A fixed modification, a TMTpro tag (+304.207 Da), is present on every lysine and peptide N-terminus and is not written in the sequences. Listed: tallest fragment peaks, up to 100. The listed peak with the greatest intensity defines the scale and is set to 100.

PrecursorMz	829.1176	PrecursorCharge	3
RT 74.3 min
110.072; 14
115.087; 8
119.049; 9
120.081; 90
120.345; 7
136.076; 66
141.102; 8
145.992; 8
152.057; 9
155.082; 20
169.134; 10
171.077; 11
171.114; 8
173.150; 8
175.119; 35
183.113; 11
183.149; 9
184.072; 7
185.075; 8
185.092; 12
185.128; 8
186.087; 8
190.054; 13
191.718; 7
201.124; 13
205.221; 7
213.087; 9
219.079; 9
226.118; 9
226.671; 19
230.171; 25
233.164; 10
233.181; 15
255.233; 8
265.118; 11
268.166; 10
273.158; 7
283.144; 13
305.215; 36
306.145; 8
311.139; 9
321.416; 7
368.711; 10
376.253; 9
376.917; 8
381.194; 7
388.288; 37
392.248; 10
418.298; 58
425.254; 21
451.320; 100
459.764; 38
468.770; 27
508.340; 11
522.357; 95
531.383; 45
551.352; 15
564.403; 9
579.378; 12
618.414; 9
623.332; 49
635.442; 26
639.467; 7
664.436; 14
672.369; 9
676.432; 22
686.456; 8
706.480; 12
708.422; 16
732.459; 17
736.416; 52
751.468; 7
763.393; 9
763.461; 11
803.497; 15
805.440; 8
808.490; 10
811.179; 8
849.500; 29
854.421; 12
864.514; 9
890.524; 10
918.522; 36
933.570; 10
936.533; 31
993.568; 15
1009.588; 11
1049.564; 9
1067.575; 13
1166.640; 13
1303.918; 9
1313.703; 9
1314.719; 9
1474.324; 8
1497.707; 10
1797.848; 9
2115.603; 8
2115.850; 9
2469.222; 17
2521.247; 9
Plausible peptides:
- SSSGILSMVFYTDSAIAK (99%)
Mods: only the fixed ones
Protein: Neuropilin-1 (NRP1, O14786)
Protein positions: 238-255
Organism: Homo sapiens
Neutral mass: 2484.331 Da
Order not fixed by the main ion series: S2-G4, T12-S14
Annotated peaks: imm F (120.081), imm Y (136.076), whole tag (305.215), b1 (392.248), y1 (451.320), y2 (522.357), y3-NH3 (618.414), b4 (623.332), y3 (635.442), y4 (706.480), a5 (708.422), b5 (736.416), b6 (849.500), y6-H2O (890.524), b7-H2O (918.522), b7 (936.533), y7 (1009.588), b8-H2O (1049.564), b8 (1067.575), b9 (1166.640), b10 (1313.703)

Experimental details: The sample analysed here came from Homo sapiens. The sample: strain: LNCaP; material: nuclear lysate. Digestion of the proteins employed trypsin. The peptide ions were fragmented by HCD; the mass spectrometer was Orbitrap Exploris 480.